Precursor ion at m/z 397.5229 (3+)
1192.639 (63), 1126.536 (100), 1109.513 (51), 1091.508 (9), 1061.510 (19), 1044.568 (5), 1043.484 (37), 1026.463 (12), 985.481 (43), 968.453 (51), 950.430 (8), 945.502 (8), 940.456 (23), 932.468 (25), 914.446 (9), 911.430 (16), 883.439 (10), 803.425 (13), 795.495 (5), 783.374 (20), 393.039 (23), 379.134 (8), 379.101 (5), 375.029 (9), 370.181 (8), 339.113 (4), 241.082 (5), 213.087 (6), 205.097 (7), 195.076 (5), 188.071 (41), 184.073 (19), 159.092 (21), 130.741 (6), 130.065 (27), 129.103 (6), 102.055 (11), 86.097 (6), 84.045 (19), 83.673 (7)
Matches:
1. EEERTRQGW: 99%
Mods: none | Chemical formula: C49H75N17O18 | Theoretical neutral mass: 1189.5476 Da | Bond coverage: 4 of 8 | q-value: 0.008 | Protein's organism: Homo sapiens
What each peak is:
Imm-E-H2O 84.045
a1 102.055
Imm-W 159.092
y1 205.097
b2-H2O 241.082
b6-H2O 783.374
y6 803.425
b7-H2O 911.430
y7-H2O 914.446
y7 932.468
b8-H2O 968.453
y8-H2O 1043.484
y8 1061.510

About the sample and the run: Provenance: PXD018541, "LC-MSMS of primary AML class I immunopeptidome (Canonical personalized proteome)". Sample from Homo sapiens. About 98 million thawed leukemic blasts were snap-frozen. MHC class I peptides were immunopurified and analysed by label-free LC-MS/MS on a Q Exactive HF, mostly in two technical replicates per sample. Experimental condition: material: leukemic blasts; clinical group: acute myeloid leukemia; extract: MHC class I peptides. Measurement was carried out with no protease digestion. Spectra from Q Exactive HF.